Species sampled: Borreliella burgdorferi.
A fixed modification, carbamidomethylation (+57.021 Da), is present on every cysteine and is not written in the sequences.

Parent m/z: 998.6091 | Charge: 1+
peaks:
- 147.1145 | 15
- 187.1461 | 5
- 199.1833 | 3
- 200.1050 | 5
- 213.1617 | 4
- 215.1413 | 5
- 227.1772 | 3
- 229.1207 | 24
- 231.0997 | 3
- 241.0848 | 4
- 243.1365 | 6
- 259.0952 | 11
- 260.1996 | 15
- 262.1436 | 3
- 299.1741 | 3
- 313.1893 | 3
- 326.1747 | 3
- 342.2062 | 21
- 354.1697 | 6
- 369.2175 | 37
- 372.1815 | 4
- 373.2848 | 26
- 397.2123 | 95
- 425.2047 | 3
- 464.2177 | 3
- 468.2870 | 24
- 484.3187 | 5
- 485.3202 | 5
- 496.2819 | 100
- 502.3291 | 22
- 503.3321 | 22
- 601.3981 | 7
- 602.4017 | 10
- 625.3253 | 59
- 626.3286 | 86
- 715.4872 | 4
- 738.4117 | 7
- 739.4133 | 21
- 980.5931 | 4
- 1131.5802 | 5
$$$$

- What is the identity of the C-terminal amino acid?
  K, that is, lysine.

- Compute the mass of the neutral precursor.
  Take the m/z, subtract 1.00728, multiply what remains by 1, and you get 997.602 Da.

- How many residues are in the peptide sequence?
  The peptide is 8 residues long.

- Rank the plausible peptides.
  {"[+42.0106]-IELVEIIK": "99%"}

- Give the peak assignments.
  y1 147.11
y2 260.20
ELV internal 342.21
y3 373.28
y4-H2O 484.32
y4 502.33
y5 601.40

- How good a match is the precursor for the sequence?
  From the calculated m/z, 998.6132, an error of -4.1 ppm follows.

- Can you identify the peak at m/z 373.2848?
  Identity of m/z 373.2848: y3 - the last 3 residues (IIK), charge 1+.

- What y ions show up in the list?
  y1, y2, y3, y4 and y5.